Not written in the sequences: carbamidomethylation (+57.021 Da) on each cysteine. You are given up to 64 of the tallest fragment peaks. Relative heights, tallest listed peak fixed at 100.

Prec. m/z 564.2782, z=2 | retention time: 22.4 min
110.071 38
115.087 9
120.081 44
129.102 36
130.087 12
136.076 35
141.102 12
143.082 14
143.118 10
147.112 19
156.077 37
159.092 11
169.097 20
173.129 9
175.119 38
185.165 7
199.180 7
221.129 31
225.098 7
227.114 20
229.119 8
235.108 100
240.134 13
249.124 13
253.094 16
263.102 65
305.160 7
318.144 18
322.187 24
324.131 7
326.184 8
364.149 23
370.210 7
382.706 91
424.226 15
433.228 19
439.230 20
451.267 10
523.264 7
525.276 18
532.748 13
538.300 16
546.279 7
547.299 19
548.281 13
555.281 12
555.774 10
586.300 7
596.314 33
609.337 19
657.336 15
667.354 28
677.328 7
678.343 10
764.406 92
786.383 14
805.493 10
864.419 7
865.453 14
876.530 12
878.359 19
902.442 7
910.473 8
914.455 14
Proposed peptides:
- DFTPAAAQVAH	secure, 99%
Mods: none
Formula: C50H74N14O16
Theoretical neutral mass: 1126.5407 Da
Precursor mass error: +1.0 ppm
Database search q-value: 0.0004
Protein's organism: Scophthalmus maximus
Peak labels:
ion	m/z
Imm-H	110.071
internal AA-CO	115.087
Imm-F	120.081
internal PA-CO	141.102
internal AA	143.082
y1	156.077
internal PA	169.097
internal FT-CO	221.129
y2	227.114
a2	235.108
internal PAA	240.134
internal FT	249.124
b2	263.102
y3	326.184
b3	364.149
internal AAQV	370.210
y8^2+	382.706
y9-H2O^2+	424.226
y9^2+	433.228
internal PAAAQ	439.230
y5	525.276
internal PAAAQV	538.300
y6	596.314
y7	667.354
y8	764.406
y9	865.453

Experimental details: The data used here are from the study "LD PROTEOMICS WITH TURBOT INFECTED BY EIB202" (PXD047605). Sample organism: Scophthalmus maximus. Conditions of this sample: material: liver lipid droplets; time: 48 hours post-injection; treatment: PBS injection (control). For digestion, trypsin was used. Fragmentation was carried out by HCD, with Q Exactive HF as the instrument.